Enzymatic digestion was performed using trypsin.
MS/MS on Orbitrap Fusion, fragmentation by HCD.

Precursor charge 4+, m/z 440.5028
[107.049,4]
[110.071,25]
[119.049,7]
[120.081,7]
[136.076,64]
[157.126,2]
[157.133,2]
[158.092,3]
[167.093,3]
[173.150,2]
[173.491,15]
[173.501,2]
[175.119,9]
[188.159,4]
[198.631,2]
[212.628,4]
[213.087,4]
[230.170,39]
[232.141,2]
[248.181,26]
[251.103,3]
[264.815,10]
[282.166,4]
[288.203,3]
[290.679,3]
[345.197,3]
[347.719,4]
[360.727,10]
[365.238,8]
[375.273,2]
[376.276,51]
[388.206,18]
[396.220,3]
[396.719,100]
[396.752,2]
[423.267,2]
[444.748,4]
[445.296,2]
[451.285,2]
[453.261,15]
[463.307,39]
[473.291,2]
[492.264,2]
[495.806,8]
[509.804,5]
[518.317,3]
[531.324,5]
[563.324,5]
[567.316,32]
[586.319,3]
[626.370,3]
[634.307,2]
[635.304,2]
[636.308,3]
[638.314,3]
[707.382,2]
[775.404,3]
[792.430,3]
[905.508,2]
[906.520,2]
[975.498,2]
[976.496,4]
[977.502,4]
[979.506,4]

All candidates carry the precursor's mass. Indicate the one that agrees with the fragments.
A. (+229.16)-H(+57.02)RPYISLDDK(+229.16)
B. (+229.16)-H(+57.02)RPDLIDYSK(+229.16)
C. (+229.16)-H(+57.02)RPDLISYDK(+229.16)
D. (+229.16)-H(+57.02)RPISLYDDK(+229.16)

Answer: B, (+229.16)-H(+57.02)RPDLIDYSK(+229.16). b and y ions matched to peaks: 3 for A, 12 for B, 9 for C and 4 for D.

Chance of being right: 0.90
Matched peaks: Imm-H (110.071) | Imm-Y (136.076) | b1++ (212.628) | internal PD (213.087) | whole tag (230.170) | internal YS (251.103) | b4+++ (264.815) | b2-NH3++ (282.166) | b2++ (290.679) | y1 (376.276) | b4-NH3++ (388.206) | b4++ (396.719) | b5-NH3++ (444.748) | y2-H2O (445.296) | b5++ (453.261) | y2 (463.307) | b6++ (509.804) | b2-NH3 (563.324) | b7++ (567.316) | y3 (626.370) | b4-NH3 (775.404) | b4 (792.430) | b5 (905.508)